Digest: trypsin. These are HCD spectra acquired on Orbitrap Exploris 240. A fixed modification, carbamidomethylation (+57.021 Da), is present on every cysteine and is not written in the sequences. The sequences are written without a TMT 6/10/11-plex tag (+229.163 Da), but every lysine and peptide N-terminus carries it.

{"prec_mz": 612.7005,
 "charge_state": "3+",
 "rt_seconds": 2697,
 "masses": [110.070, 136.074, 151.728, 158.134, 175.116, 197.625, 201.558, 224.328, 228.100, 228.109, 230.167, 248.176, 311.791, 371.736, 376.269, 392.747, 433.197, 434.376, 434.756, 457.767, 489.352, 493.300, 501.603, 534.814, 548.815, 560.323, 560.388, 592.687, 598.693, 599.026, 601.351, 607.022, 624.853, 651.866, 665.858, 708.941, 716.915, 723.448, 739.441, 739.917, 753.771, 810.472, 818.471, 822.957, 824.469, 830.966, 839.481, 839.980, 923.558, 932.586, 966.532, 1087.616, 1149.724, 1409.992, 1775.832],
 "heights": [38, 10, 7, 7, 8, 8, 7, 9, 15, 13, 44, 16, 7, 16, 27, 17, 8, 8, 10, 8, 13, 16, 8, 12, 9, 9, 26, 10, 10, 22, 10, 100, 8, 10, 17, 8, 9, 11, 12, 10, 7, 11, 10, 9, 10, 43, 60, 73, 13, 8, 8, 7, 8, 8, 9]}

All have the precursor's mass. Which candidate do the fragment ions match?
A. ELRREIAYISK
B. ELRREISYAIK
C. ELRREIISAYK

Answer: B

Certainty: near certain, 99%
Interpreted peaks: {"immonium Y": 136.074, "intact tag": 230.167, "y(1)": 376.269, "b(4)++": 392.747, "y(2)": 489.352, "y(10)+++": 493.300, "b(7)-NH3++": 548.815, "y(3)": 560.388, "parent-NH3+++": 607.022, "b(9)-NH3++": 665.858, "y(4)": 723.448, "y(10)++": 739.441, "y(5)": 810.472, "y(6)": 923.558}